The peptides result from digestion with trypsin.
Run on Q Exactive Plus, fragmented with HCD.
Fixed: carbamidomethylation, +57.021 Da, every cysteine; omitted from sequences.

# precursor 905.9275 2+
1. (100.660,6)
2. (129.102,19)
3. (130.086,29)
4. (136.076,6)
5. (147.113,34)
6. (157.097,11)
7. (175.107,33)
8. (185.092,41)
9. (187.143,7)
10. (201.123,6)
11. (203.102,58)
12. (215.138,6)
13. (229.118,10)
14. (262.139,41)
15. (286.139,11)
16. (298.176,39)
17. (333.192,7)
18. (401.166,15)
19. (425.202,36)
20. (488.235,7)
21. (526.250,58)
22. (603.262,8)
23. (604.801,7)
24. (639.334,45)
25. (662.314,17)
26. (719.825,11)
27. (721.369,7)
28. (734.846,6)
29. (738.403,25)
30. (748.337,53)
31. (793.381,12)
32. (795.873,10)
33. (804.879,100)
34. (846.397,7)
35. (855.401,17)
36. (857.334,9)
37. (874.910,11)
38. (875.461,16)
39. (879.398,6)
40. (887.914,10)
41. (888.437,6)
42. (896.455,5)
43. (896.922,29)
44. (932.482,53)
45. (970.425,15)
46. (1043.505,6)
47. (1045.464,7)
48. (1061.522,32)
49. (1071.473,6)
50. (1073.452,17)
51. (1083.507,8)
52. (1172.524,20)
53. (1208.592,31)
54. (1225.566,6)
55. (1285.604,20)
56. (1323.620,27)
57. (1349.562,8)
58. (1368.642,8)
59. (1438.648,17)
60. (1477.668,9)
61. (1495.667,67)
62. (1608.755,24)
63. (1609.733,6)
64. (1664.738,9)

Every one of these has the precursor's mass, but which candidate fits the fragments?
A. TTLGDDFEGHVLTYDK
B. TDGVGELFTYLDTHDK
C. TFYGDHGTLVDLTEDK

Answer: A, TTLGDDFEGHVLTYDK. Totals of matched b and y ions: 27 for A, 5 for B and 5 for C.

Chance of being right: 99%
Peak labels: y1-H2O at 129.10; y1-NH3 at 130.09; imm. Y at 136.08; y1 at 147.11; a2 at 175.11; b2-H2O at 185.09; TL-CO internal at 187.14; b2 at 203.10; TL internal at 215.14; y2 at 262.14; LGD internal at 286.14; b3-H2O at 298.18; LGDD internal at 401.17; y3 at 425.20; b5 at 488.24; y4 at 526.25; b6 at 603.26; y10++ at 604.80; y5 at 639.33; y11++ at 662.31; y12++ at 719.83; y6-NH3 at 721.37; y6 at 738.40; y13++ at 748.34; y14-H2O++ at 795.87; y14++ at 804.88; y15-H2O++ at 846.40; y15++ at 855.40; y7 at 875.46; p-H2O++ at 896.92; y8 at 932.48; y9-H2O at 1043.51; y9 at 1061.52; b10 at 1073.45; b11 at 1172.52; y10 at 1208.59; b12 at 1285.60; y11 at 1323.62; b13-H2O at 1368.64; y12 at 1438.65; y13-H2O at 1477.67; y13 at 1495.67; y14 at 1608.76; b15 at 1664.74